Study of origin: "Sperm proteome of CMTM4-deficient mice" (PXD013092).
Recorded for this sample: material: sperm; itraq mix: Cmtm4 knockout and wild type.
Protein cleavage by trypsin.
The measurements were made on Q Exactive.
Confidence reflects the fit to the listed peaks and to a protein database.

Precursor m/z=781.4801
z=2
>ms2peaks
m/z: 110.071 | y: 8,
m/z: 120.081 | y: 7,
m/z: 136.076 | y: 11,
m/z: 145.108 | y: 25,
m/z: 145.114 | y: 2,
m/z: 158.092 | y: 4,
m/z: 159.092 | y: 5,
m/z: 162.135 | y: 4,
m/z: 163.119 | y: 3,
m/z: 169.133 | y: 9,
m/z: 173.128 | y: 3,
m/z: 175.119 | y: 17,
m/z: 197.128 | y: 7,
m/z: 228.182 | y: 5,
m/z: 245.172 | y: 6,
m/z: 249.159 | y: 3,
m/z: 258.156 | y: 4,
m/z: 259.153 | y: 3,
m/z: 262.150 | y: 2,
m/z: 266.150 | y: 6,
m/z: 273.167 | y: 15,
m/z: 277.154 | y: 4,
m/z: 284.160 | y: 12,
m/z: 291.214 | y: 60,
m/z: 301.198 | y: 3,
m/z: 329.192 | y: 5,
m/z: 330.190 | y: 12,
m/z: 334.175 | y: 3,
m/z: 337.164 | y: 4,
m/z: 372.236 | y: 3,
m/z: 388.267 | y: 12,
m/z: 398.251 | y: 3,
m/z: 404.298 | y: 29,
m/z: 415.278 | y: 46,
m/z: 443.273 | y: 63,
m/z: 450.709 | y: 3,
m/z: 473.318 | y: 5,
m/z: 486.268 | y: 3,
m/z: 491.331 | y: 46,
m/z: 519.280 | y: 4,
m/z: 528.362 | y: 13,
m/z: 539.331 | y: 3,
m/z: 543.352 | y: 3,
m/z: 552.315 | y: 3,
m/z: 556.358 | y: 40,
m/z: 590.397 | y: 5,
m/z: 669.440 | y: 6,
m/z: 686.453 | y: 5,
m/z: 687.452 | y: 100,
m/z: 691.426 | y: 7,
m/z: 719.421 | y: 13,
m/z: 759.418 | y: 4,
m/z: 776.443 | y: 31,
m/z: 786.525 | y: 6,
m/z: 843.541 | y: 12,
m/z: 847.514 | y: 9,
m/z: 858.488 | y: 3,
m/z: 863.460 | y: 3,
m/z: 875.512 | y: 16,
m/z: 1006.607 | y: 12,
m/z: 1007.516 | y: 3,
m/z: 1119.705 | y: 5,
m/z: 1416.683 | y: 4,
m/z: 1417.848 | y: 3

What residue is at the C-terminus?
K, lysine.

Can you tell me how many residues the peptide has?
It has 12 residues.

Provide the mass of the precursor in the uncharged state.
1560.946 Da, from (m/z − 1.00728) × 2.

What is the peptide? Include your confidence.
1. (+144.10)-QGLLYGVPVSLK(+144.10) (confidence 0.99)

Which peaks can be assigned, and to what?
291.21 y1; 404.30 y2; 491.33 y3; 590.40 y4; 687.45 y5; 786.53 y6; 843.54 y7; 1006.61 y8; 273.17 b1; 330.19 b2; 443.27 b3; 556.36 b4; 719.42 b5; 776.44 b6; 875.51 b7; 473.32 y3-18; 669.44 y5-18; 539.33 b4-17; 759.42 b6-17; 858.49 b7-17; 245.17 a1; 415.28 a3; 528.36 a4; 691.43 a5; 847.51 a7; 169.13 int. VP-28; 197.13 int. VP; 249.16 int. LY-28; 266.15 int. PVS-18; 277.15 int. LY; 284.16 int. PVS; 334.18 int. LYG; 136.08 imm. Y; 145.11 intact tag

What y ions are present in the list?
y1, y2, y3, y4, y5, y6, y7 and y8.

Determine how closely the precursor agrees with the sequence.
With a calculated m/z of 781.4814, the error comes to -1.7 ppm.

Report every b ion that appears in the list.
b1, b2, b3, b4, b5, b6 and b7.

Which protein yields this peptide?
Fatty-acid amide hydrolase 1 (Faah, O08914), residues 131 to 142.